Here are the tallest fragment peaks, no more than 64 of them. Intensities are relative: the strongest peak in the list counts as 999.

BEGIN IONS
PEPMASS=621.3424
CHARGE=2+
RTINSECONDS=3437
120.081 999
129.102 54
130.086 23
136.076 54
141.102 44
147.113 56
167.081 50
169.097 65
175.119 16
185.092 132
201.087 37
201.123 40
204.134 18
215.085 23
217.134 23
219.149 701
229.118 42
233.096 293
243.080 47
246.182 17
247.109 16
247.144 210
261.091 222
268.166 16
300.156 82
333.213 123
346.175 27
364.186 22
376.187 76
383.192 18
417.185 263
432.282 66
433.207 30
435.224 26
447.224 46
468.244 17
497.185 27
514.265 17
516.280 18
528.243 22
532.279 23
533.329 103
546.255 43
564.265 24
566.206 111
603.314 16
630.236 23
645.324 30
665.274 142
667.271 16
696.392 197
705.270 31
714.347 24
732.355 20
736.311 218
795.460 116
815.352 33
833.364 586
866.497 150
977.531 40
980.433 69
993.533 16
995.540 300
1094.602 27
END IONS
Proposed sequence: FVEAVYTVSVK
Match probability: 0.99
Also possible: none close
Bonds covered: 10 of 10 | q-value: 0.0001 | Measured neutral mass: 1240.670 Da | Order not fixed by the main ion series: none
Peak assignments:
Imm-F 120.081
y1-H2O 129.102
y1-NH3 130.086
Imm-Y 136.076
y1 147.113
internal EA 201.087
internal TV 201.123
a2 219.149
internal VE 229.118
y2 246.182
b2 247.144
internal VEA 300.156
y3 333.213
internal VYT-H2O 346.175
internal VYT 364.186
b3 376.187
y4 432.282
internal AVYT 435.224
b4 447.224
y5 533.329
y6 696.392
y7 795.460
y8 866.497
y9-H2O 977.531
y9 995.540
y10 1094.602

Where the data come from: The peptides come from proteins digested with trypsin. Data were collected with HCD fragmentation on Orbitrap Exploris 480.